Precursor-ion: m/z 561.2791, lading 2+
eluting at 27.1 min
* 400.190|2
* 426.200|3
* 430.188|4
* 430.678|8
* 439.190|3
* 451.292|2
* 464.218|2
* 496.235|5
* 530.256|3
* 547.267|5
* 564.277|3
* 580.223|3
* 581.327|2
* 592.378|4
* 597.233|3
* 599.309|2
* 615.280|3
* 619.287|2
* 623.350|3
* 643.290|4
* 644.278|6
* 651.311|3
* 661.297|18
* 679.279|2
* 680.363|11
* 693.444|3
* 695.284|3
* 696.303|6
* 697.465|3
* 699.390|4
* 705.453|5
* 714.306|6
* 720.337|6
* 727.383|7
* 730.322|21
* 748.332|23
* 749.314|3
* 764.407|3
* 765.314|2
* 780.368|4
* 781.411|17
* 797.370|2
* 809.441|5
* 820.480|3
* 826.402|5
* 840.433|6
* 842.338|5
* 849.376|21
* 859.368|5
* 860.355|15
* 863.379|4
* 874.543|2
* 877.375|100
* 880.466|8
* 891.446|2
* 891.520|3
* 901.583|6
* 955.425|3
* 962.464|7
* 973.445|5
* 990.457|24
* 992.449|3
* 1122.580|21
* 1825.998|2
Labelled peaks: b3 400.19 | b5 661.30 | b6 748.33 | b7 877.38 | b7++ 439.19 | b8 990.46 | b5-H2O 643.29 | b5-NH3 644.28 | b6-H2O 730.32 | b7-H2O 859.37 | b7-NH3 860.36 | b7-H2O++ 430.19 | b7-NH3++ 430.68 | a6 720.34 | a7 849.38 | a8 962.46
Best hit: QRDFNSELL
Confidence in the match: 0.99
Mods: none
Calculated monoisotopic mass: 1120.5513 Da
Bond coverage: 5 of 8
Protein: Mediator of RNA polymerase II transcription subunit 17 (MED17, Q9NVC6)
Organism: Homo sapiens
Observed mass: 1120.544 Da

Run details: Sample: Homo sapiens. Recorded for this sample: material: pleural effusion cells; clinical group: epithelioid malignant pleural mesothelioma; extract: HLA class I peptides (W6/32 immunoprecipitation). Note that the peptides were measured with no protease digestion. Data acquired on Bruker Daltonics timsTOF series.